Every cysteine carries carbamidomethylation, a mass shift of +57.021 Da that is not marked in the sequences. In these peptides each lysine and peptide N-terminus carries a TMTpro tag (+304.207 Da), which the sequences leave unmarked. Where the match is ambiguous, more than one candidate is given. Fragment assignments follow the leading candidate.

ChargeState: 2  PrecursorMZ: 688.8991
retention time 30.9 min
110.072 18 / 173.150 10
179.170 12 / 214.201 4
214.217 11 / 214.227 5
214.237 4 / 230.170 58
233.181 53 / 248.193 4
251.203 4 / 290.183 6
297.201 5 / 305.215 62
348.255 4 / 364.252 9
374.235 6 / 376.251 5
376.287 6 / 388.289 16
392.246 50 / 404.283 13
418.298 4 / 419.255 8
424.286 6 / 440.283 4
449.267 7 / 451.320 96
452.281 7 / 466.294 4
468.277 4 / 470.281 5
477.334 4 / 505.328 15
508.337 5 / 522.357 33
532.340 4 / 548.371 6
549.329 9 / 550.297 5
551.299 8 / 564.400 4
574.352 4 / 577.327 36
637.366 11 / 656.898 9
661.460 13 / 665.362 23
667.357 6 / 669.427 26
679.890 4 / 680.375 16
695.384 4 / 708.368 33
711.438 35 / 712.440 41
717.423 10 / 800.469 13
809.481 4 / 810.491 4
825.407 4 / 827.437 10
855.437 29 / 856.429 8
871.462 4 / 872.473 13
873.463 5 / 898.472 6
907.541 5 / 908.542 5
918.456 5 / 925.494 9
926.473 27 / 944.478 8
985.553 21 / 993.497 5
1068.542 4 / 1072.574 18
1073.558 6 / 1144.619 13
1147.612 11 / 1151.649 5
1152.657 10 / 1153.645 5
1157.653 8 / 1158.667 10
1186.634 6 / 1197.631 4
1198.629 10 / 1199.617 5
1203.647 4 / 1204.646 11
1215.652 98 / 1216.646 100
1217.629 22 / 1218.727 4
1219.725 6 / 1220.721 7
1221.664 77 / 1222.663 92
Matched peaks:
* 305.215 = whole tag
* 364.252 = a1
* 392.246 = b1
* 449.267 = b2
* 451.320 = y1
* 505.328 = y2-NH3
* 522.357 = y2
* 549.329 = a3
* 577.327 = b3
* 669.427 = y3
* 679.890 = prec-H2O(2+)
* 680.375 = a4
* 708.368 = b4
* 800.469 = y4
* 827.437 = a5
* 855.437 = b5
* 926.473 = b6
* 985.553 = y6
Candidate peptides: {"SGQMFAK": "99%"}
Mods: only the fixed ones
Formula: C49[13C]14H103N11[15N]4O16S
Monoisotopic mass: 1375.7779 Da
Precursor error: +4.2 ppm
Protein: A-kinase anchor protein 13 (AKAP13, Q12802)
Position in protein: 2218-2224
Species: Homo sapiens
Neutral mass: 1375.784 Da
Order not fixed by the main ion series: none

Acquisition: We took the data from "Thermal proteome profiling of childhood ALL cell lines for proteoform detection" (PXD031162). The sample under study is from Homo sapiens. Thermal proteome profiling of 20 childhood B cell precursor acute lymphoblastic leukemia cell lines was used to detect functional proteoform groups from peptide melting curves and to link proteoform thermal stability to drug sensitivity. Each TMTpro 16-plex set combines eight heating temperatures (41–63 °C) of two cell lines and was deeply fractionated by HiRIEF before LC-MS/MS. Conditions of this sample: material: cells; health: childhood B cell precursor acute lymphoblastic leukemia; extract: soluble protein after heat treatment; fraction: 56. The protease here was trypsin. Spectra were recorded on Q Exactive HF using HCD fragmentation.